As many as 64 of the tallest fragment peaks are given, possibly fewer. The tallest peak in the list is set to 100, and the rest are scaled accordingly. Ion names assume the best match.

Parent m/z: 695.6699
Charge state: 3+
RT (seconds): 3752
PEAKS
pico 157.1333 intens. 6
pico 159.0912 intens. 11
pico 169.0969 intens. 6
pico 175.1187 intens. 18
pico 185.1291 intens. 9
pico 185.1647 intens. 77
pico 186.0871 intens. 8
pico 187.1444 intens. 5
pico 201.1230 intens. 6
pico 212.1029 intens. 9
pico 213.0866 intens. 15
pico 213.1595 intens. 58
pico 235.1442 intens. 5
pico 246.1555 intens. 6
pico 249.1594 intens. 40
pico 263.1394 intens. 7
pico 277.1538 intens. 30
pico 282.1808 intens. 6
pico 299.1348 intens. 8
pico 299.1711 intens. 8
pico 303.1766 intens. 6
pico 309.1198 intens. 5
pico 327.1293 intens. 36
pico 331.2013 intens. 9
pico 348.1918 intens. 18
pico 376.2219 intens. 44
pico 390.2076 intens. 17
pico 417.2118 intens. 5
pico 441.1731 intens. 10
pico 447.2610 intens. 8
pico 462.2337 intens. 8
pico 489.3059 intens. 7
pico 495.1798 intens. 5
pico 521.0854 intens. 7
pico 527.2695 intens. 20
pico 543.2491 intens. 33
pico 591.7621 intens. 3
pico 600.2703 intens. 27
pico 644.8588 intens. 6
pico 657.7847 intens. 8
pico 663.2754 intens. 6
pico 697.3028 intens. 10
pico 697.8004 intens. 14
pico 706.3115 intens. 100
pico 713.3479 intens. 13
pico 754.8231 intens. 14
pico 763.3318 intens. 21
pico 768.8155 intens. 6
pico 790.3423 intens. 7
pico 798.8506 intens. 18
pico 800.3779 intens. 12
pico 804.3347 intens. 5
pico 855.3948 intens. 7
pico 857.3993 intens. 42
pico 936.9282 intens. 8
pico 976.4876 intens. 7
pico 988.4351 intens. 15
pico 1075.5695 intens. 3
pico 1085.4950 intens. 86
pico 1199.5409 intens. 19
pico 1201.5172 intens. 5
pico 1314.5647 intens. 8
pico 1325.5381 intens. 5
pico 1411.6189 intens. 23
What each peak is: 706.3115 is y13^2 | 1085.4950 is y10 | 185.1647 is a2 | 213.1595 is b2 | 376.2219 is b3 | 857.3993 is y8 | 249.1594 is int. YL-CO | 327.1293 is int. NPD | 543.2491 is y10^2 | 277.1538 is int. YL | 600.2703 is y11^2 | 1411.6189 is y13 | 763.3318 is y14^2 | 527.2695 is y5 | 1199.5409 is y11 | 348.1918 is int. YLA | 798.8506 is y15^2 | 175.1187 is y1 | 390.2076 is y4 | 988.4351 is y9 | 213.0866 is int. PD | 754.8231 is y14-NH3^2 | 697.8004 is y13-NH3^2 | 713.3479 is y6 | 800.3779 is y7 | 159.0912 is imm. W | 441.1731 is int. NPDN | 697.3028 is y13-H2O^2 | 185.1291 is int. LA | 212.1029 is int. NP | 1314.5647 is y12 | 936.9282 is y17^2 | 462.2337 is int. YLAN | 299.1711 is int. LAN | 186.0871 is int. AN | 657.7847 is y12^2 | 447.2610 is int. VYLA | 855.3948 is y16^2 | 263.1394 is int. VY | 489.3059 is b4 | 790.3423 is y15-NH3^2 | 303.1766 is y3 | 246.1555 is y2 | 157.1333 is int. LA-CO | 235.1442 is int. VY-CO | 591.7621 is y11-NH3^2
First choice: LVYLANPDNPMGSWHSGAR [very high, 99%]
Modifications: none; Elemental formula: C92H137N27O27S; Theoretical neutral mass: 2083.9898 Da; Precursor mass error: -0.9 ppm; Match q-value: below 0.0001

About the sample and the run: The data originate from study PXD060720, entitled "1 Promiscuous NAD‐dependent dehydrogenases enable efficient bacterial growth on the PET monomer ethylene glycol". This sample is of Paracoccus denitrificans SD1 origin. The sample: material: cells. Proteins were cut into peptides with trypsin. Fragmentation: HCD; instrument: Orbitrap Exploris 480.